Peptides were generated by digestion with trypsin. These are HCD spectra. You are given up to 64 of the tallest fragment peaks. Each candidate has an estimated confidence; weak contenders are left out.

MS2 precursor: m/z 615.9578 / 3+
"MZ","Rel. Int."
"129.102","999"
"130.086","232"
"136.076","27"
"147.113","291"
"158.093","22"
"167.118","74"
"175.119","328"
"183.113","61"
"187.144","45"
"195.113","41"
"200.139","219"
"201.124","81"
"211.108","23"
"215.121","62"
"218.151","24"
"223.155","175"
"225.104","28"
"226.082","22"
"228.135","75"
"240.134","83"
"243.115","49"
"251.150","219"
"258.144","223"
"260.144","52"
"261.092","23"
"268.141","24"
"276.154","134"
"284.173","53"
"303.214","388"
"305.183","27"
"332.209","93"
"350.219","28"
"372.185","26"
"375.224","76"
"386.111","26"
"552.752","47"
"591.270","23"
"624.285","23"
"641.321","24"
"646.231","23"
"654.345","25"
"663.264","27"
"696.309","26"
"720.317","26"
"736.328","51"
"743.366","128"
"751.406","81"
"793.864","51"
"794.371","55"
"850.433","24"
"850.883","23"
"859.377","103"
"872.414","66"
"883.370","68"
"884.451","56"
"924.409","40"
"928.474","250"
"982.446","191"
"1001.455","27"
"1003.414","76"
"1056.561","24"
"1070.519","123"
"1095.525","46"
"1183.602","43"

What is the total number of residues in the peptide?
The peptide is 15 residues long.

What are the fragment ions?
147.113 [y1]; 276.154 [y2]; 375.224 [y3]; 641.321 [y5]; 884.451 [y7]; 1070.519 [y9]; 1183.602 [y10]; 793.864 [y13^2]; 859.377 [y14^2]; 260.144 [b2]; 663.264 [b5]; 736.328 [b12^2]; 129.102 [y1-H2O]; 130.086 [y1-NH3]; 258.144 [y2-H2O]; 850.883 [y14-NH3^2]; 243.115 [b2-NH3]; 646.231 [b5-NH3]; 794.371 [y13^2 M+1]

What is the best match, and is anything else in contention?
1. KMENC[+57.0215]LGESRHEVEK	0.99

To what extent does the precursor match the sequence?
m/z calculated: 615.9576. Resulting error: +0.4 ppm.

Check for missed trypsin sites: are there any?
Number missed: 2, directly after K1 and R10.

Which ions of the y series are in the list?
y1, y2, y3, y5, y7, y9, y10, y13 and y14.